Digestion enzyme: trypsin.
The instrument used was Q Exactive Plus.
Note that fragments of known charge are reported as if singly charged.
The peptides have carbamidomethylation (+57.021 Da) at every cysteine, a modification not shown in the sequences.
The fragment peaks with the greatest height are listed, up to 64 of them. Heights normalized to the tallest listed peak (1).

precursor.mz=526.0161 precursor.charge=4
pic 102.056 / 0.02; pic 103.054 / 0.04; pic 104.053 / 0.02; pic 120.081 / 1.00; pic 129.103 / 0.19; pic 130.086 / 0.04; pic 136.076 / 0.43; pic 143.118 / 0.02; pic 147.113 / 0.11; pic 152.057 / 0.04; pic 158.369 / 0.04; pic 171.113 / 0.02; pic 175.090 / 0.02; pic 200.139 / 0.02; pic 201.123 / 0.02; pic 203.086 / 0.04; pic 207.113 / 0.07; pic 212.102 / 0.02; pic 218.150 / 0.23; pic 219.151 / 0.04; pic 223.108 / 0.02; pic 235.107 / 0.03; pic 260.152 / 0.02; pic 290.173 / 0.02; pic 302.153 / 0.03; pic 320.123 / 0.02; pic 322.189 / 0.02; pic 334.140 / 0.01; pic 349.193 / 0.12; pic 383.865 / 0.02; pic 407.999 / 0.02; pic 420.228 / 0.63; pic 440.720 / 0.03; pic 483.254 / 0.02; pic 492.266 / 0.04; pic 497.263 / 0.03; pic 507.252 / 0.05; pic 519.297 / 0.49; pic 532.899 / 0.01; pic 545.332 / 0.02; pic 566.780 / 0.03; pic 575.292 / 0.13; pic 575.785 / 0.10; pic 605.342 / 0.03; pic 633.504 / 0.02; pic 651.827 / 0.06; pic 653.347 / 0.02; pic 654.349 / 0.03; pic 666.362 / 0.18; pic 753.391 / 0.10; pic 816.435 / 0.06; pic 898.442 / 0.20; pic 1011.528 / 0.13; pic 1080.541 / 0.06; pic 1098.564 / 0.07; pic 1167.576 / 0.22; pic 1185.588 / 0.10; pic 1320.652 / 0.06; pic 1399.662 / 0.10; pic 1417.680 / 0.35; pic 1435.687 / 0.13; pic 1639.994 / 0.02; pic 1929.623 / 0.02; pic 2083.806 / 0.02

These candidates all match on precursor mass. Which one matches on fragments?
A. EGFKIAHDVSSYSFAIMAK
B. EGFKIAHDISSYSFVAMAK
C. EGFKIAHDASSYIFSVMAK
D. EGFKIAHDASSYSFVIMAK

It is B, EGFKIAHDISSYSFVAMAK.

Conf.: 0.99
Labelled peaks: imm. F (120.08); y4 (420.23); y5 (519.30); imm. Y (136.08); b13-H2O (1417.68); y2 (218.15); b11-H2O (1167.58); b8 (898.44); y1-H2O (129.10); y6 (666.36); b9 (1011.53); b13 (1435.69); y3 (349.19); y1 (147.11); b11 (1185.59); y7 (753.39); internal-SF-CO (207.11); b10 (1098.56); b10-H2O (1080.54); internal-AM (203.09); y1-NH3 (130.09); b9-H2O++ (497.26); internal-SF (235.11); b8-H2O++ (440.72); internal-VAM (302.15); y2-H2O (200.14); internal-IAH (322.19); b4-NH3++ (223.11); internal-VA-CO (143.12); internal-AM-CO (175.09); a1 (102.06); y5++ (260.15); internal-VA (171.11); y2-NH3 (201.12); imm. M (104.05); b3 (334.14)